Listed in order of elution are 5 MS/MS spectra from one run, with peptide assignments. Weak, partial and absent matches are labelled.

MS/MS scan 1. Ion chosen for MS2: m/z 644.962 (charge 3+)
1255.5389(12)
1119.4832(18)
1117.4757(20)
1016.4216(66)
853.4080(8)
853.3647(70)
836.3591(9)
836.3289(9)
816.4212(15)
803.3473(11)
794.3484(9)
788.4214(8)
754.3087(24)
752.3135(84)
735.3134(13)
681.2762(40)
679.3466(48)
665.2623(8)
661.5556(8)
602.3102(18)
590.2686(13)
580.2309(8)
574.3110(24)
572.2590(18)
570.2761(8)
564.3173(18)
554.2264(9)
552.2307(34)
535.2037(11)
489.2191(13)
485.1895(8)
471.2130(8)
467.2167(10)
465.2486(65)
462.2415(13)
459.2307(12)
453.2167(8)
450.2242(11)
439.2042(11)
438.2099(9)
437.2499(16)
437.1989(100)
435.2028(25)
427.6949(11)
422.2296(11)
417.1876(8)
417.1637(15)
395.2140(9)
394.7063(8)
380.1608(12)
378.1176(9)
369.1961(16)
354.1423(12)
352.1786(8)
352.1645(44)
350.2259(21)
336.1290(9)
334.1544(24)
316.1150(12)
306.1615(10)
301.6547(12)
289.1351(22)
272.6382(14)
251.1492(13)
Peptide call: DVIHVDHTYTAEDMMR
How sure: 99%
Assignments:
1255.5389(12) <unassigned>
1119.4832(18) <unassigned>
1117.4757(20) <y9>
1016.4216(66) <y8>
853.4080(8) <unassigned>
853.3647(70) <y7>
836.3591(9) <unassigned>
836.3289(9) <y7-NH3>
816.4212(15) <unassigned>
803.3473(11) <y13^2>
794.3484(9) <y13-H2O^2>
788.4214(8) <unassigned>
754.3087(24) <unassigned>
752.3135(84) <y6>
735.3134(13) <unassigned>
681.2762(40) <y5>
679.3466(48) <b6>
665.2623(8) <unassigned>
661.5556(8) <unassigned>
602.3102(18) <unassigned>
590.2686(13) <unassigned>
580.2309(8) <unassigned>
574.3110(24) <unassigned>
572.2590(18) <unassigned>
570.2761(8) <unassigned>
564.3173(18) <b5>
554.2264(9) <unassigned>
552.2307(34) <y4>
535.2037(11) <y4-NH3>
489.2191(13) <unassigned>
485.1895(8) <unassigned>
471.2130(8) <unassigned>
467.2167(10) <unassigned>
465.2486(65) <b4>
462.2415(13) <unassigned>
459.2307(12) <b8^2>
453.2167(8) <unassigned>
450.2242(11) <b8-H2O^2>
439.2042(11) <unassigned>
438.2099(9) <unassigned>
437.2499(16) <unassigned>
437.1989(100) <y3>
435.2028(25) <unassigned>
427.6949(11) <unassigned>
422.2296(11) <unassigned>
417.1876(8) <unassigned>
417.1637(15) <TAED internal>
395.2140(9) <unassigned>
394.7063(8) <unassigned>
380.1608(12) <unassigned>
378.1176(9) <DMM internal>
369.1961(16) <unassigned>
354.1423(12) <DHT internal>
352.1786(8) <unassigned>
352.1645(44) <HVD internal>
350.2259(21) <unassigned>
336.1290(9) <unassigned>
334.1544(24) <unassigned>
316.1150(12) <AED internal>
306.1615(10) <y2>
301.6547(12) <unassigned>
289.1351(22) <y2-NH3>
272.6382(14) <unassigned>
251.1492(13) <unassigned>

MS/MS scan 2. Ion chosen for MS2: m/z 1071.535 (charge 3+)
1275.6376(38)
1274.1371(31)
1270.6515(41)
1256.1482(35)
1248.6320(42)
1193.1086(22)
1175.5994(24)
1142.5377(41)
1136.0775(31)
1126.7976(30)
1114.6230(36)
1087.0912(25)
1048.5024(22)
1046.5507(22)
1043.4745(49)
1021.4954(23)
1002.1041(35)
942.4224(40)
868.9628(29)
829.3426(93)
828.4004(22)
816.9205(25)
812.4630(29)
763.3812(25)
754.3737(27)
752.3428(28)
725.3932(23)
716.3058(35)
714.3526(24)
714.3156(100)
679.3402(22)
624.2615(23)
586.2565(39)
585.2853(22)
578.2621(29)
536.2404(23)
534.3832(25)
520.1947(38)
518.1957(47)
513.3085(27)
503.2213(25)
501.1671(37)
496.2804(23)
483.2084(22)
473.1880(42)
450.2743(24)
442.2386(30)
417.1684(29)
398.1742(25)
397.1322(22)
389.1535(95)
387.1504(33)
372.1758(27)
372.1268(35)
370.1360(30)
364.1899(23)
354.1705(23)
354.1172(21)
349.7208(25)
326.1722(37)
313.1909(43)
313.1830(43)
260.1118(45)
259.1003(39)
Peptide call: MQEEIAQLEVTGESGAGLVKVTIN(+0.98)GAHNC(+57.02)R
How sure: 90%
Assignments:
1275.6376(38) <unassigned>
1274.1371(31) <unassigned>
1270.6515(41) <y11>
1256.1482(35) <y24^2>
1248.6320(42) <unassigned>
1193.1086(22) <unassigned>
1175.5994(24) <unassigned>
1142.5377(41) <y10>
1136.0775(31) <b22^2>
1126.7976(30) <unassigned>
1114.6230(36) <unassigned>
1087.0912(25) <unassigned>
1048.5024(22) <unassigned>
1046.5507(22) <unassigned>
1043.4745(49) <y9>
1021.4954(23) <y20^2>
1002.1041(35) <unassigned>
942.4224(40) <y8>
868.9628(29) <y17-H2O^2>
829.3426(93) <y7>
828.4004(22) <unassigned>
816.9205(25) <unassigned>
812.4630(29) <unassigned>
763.3812(25) <unassigned>
754.3737(27) <unassigned>
752.3428(28) <unassigned>
725.3932(23) <unassigned>
716.3058(35) <unassigned>
714.3526(24) <unassigned>
714.3156(100) <y6>
679.3402(22) <unassigned>
624.2615(23) <unassigned>
586.2565(39) <y4>
585.2853(22) <unassigned>
578.2621(29) <unassigned>
536.2404(23) <unassigned>
534.3832(25) <unassigned>
520.1947(38) <unassigned>
518.1957(47) <b4>
513.3085(27) <unassigned>
503.2213(25) <unassigned>
501.1671(37) <b4-NH3>
496.2804(23) <unassigned>
483.2084(22) <unassigned>
473.1880(42) <unassigned>
450.2743(24) <unassigned>
442.2386(30) <unassigned>
417.1684(29) <unassigned>
398.1742(25) <unassigned>
397.1322(22) <unassigned>
389.1535(95) <b3>
387.1504(33) <unassigned>
372.1758(27) <unassigned>
372.1268(35) <b3-NH3>
370.1360(30) <unassigned>
364.1899(23) <unassigned>
354.1705(23) <unassigned>
354.1172(21) <unassigned>
349.7208(25) <unassigned>
326.1722(37) <unassigned>
313.1909(43) <IAQ internal>
313.1830(43) <unassigned>
260.1118(45) <b2>
259.1003(39) <unassigned>

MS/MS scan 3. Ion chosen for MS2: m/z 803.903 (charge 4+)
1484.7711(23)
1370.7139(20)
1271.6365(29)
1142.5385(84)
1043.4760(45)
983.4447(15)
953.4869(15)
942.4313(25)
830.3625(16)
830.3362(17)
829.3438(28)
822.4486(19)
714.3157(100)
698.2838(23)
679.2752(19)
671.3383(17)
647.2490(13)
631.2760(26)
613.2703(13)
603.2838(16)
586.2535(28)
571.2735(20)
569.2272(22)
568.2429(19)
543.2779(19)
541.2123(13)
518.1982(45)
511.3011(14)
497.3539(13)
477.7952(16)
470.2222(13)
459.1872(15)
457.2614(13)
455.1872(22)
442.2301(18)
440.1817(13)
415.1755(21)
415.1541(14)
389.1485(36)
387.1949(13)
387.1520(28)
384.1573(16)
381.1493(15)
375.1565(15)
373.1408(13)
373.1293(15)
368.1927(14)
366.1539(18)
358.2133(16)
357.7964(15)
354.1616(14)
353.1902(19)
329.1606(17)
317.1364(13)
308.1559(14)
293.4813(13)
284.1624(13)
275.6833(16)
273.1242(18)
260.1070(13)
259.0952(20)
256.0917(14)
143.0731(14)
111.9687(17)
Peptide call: MQEEIAQLEVTGESGAGLVKVTIN(+0.98)GAHNC(+57.02)R
How sure: 90%
Assignments:
1484.7711(23) <unassigned>
1370.7139(20) <unassigned>
1271.6365(29) <unassigned>
1142.5385(84) <y10>
1043.4760(45) <y9>
983.4447(15) <unassigned>
953.4869(15) <unassigned>
942.4313(25) <y8>
830.3625(16) <b7>
830.3362(17) <unassigned>
829.3438(28) <y7>
822.4486(19) <unassigned>
714.3157(100) <y6>
698.2838(23) <unassigned>
679.2752(19) <unassigned>
671.3383(17) <unassigned>
647.2490(13) <unassigned>
631.2760(26) <b5>
613.2703(13) <b5-H2O>
603.2838(16) <a5>
586.2535(28) <y4>
571.2735(20) <unassigned>
569.2272(22) <y4-NH3>
568.2429(19) <y4-H2O>
543.2779(19) <unassigned>
541.2123(13) <unassigned>
518.1982(45) <b4>
511.3011(14) <unassigned>
497.3539(13) <unassigned>
477.7952(16) <unassigned>
470.2222(13) <unassigned>
459.1872(15) <unassigned>
457.2614(13) <unassigned>
455.1872(22) <unassigned>
442.2301(18) <EIAQ internal>
440.1817(13) <unassigned>
415.1755(21) <y7^2>
415.1541(14) <unassigned>
389.1485(36) <b3>
387.1949(13) <unassigned>
387.1520(28) <QEE internal>
384.1573(16) <unassigned>
381.1493(15) <unassigned>
375.1565(15) <unassigned>
373.1408(13) <unassigned>
373.1293(15) <unassigned>
368.1927(14) <unassigned>
366.1539(18) <unassigned>
358.2133(16) <unassigned>
357.7964(15) <unassigned>
354.1616(14) <unassigned>
353.1902(19) <unassigned>
329.1606(17) <unassigned>
317.1364(13) <unassigned>
308.1559(14) <unassigned>
293.4813(13) <unassigned>
284.1624(13) <unassigned>
275.6833(16) <unassigned>
273.1242(18) <unassigned>
260.1070(13) <b2>
259.0952(20) <unassigned>
256.0917(14) <unassigned>
143.0731(14) <unassigned>
111.9687(17) <unassigned>

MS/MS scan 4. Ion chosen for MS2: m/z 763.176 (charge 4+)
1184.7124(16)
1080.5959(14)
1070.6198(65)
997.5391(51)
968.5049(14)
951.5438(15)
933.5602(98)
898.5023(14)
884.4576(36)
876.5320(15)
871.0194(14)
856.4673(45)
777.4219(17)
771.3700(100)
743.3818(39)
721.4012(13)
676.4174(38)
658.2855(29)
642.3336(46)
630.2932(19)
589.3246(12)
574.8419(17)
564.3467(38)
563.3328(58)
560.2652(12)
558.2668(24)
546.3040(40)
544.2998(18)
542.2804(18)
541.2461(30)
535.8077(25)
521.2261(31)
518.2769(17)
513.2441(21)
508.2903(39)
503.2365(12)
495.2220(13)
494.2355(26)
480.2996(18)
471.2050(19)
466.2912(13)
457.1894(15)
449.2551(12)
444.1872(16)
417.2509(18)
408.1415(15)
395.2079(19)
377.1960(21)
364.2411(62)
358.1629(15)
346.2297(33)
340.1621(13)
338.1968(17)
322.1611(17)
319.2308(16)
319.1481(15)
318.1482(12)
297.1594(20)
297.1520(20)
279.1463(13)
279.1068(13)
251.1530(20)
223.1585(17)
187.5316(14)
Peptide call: HLIC(+57.02)DEILQLAPAGAFNLHGSLLPKYR with an M+3 precursor
How sure: 80%
Assignments:
1184.7124(16) <unassigned>
1080.5959(14) <unassigned>
1070.6198(65) <y9>
997.5391(51) <unassigned>
968.5049(14) <unassigned>
951.5438(15) <unassigned>
933.5602(98) <y8>
898.5023(14) <unassigned>
884.4576(36) <unassigned>
876.5320(15) <y7>
871.0194(14) <unassigned>
856.4673(45) <unassigned>
777.4219(17) <unassigned>
771.3700(100) <unassigned>
743.3818(39) <unassigned>
721.4012(13) <unassigned>
676.4174(38) <y5>
658.2855(29) <unassigned>
642.3336(46) <unassigned>
630.2932(19) <unassigned>
589.3246(12) <unassigned>
574.8419(17) <unassigned>
564.3467(38) <unassigned>
563.3328(58) <y4>
560.2652(12) <unassigned>
558.2668(24) <PAGAFN internal>
546.3040(40) <y4-NH3>
544.2998(18) <unassigned>
542.2804(18) <unassigned>
541.2461(30) <unassigned>
535.8077(25) <y9^2>
521.2261(31) <unassigned>
518.2769(17) <unassigned>
513.2441(21) <unassigned>
508.2903(39) <unassigned>
503.2365(12) <unassigned>
495.2220(13) <unassigned>
494.2355(26) <unassigned>
480.2996(18) <unassigned>
471.2050(19) <unassigned>
466.2912(13) <unassigned>
457.1894(15) <unassigned>
449.2551(12) <y3-NH3>
444.1872(16) <unassigned>
417.2509(18) <unassigned>
408.1415(15) <unassigned>
395.2079(19) <LHGS internal>
377.1960(21) <unassigned>
364.2411(62) <b3>
358.1629(15) <DEI internal>
346.2297(33) <b3-H2O>
340.1621(13) <unassigned>
338.1968(17) <unassigned>
322.1611(17) <unassigned>
319.2308(16) <unassigned>
319.1481(15) <unassigned>
318.1482(12) <unassigned>
297.1594(20) <APAG internal>
297.1520(20) <unassigned>
279.1463(13) <unassigned>
279.1068(13) <unassigned>
251.1530(20) <b2>
223.1585(17) <a2>
187.5316(14) <unassigned>

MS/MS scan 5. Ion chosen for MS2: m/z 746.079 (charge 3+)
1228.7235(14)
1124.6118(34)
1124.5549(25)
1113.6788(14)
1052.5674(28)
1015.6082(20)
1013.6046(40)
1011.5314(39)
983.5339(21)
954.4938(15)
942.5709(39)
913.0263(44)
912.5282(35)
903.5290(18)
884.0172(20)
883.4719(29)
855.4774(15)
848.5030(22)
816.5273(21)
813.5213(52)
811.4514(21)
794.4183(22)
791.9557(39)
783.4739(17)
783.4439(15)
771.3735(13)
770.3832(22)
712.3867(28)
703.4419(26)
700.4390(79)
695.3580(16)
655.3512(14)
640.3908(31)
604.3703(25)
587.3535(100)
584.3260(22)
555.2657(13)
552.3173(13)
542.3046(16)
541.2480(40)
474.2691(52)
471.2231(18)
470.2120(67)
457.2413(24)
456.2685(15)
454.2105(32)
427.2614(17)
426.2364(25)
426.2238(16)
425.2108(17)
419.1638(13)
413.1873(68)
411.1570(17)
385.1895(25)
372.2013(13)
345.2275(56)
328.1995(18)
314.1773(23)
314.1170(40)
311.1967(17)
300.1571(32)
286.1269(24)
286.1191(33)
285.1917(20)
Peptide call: C(+39.99)GIVGAIAQRDVAEILLEGLR
How sure: 70%
Assignments:
1228.7235(14) <unassigned>
1124.6118(34) <unassigned>
1124.5549(25) <b11>
1113.6788(14) <unassigned>
1052.5674(28) <unassigned>
1015.6082(20) <unassigned>
1013.6046(40) <y9>
1011.5314(39) <unassigned>
983.5339(21) <unassigned>
954.4938(15) <unassigned>
942.5709(39) <y8>
913.0263(44) <y17^2 iso1>
912.5282(35) <y17^2>
903.5290(18) <y17-H2O^2>
884.0172(20) <y16^2>
883.4719(29) <unassigned>
855.4774(15) <unassigned>
848.5030(22) <y15^2>
816.5273(21) <unassigned>
813.5213(52) <y7>
811.4514(21) <unassigned>
794.4183(22) <unassigned>
791.9557(39) <y14^2>
783.4739(17) <unassigned>
783.4439(15) <y14-NH3^2>
771.3735(13) <unassigned>
770.3832(22) <unassigned>
712.3867(28) <unassigned>
703.4419(26) <unassigned>
700.4390(79) <y6>
695.3580(16) <unassigned>
655.3512(14) <unassigned>
640.3908(31) <unassigned>
604.3703(25) <unassigned>
587.3535(100) <y5>
584.3260(22) <unassigned>
555.2657(13) <unassigned>
552.3173(13) <unassigned>
542.3046(16) <unassigned>
541.2480(40) <b6>
474.2691(52) <y4>
471.2231(18) <unassigned>
470.2120(67) <b5>
457.2413(24) <y4-NH3>
456.2685(15) <unassigned>
454.2105(32) <unassigned>
427.2614(17) <AEIL internal>
426.2364(25) <unassigned>
426.2238(16) <unassigned>
425.2108(17) <unassigned>
419.1638(13) <unassigned>
413.1873(68) <b4>
411.1570(17) <unassigned>
385.1895(25) <unassigned>
372.2013(13) <unassigned>
345.2275(56) <y3>
328.1995(18) <y3-NH3>
314.1773(23) <unassigned>
314.1170(40) <b3>
311.1967(17) <unassigned>
300.1571(32) <VAE internal>
286.1269(24) <unassigned>
286.1191(33) <a3>
285.1917(20) <unassigned>

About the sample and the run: Protein cleavage by trypsin.